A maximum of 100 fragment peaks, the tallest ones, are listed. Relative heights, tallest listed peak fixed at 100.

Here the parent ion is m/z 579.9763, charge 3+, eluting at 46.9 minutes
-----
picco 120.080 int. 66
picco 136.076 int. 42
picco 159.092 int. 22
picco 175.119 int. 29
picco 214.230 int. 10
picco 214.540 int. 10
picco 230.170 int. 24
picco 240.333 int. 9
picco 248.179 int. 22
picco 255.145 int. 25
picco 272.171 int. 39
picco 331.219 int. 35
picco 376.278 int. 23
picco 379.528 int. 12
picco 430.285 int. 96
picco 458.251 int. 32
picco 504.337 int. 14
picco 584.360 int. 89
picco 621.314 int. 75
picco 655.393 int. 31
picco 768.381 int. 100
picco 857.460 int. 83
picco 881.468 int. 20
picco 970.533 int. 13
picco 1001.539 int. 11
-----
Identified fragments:
120.080,immonium F
136.076,immonium Y
159.092,immonium W
175.119,y1
230.170,cleaved tag
255.145,y2-NH3
272.171,y2
331.219,b1
430.285,b2
458.251,y3
584.360,b4
621.314,y4
655.393,b5
768.381,y5
857.460,b7
881.468,y6
970.533,b8
Peptide candidates:
#1 [+229.1629]-TVPGASDLFYWPR: 99%
Modified residues: a TMT 6/10/11-plex tag on the N-terminus; Monoisotopic mass: 1736.9089 Da; Mass error: -1.0 ppm; Matched intensity: 88%; Organism: Homo sapiens; Precursor neutral mass: 1736.907 Da; Order not fixed by the main ion series: P3-G4, S6-D7

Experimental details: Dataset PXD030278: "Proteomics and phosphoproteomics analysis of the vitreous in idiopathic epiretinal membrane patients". The material is from Homo sapiens. The study characterizes the vitreous proteome and phosphoproteome of patients with idiopathic epiretinal membrane, compared with patients with idiopathic macular hole as controls, to find fibrosis-related biomarkers and therapeutic targets. Samples were TMT-labelled and pooled, with parallel reaction monitoring used for verification. Conditions of this sample: material: vitreous humor. Proteins were subjected to digestion with trypsin. Instrument: Orbitrap Exploris 480 (fragmentation by HCD).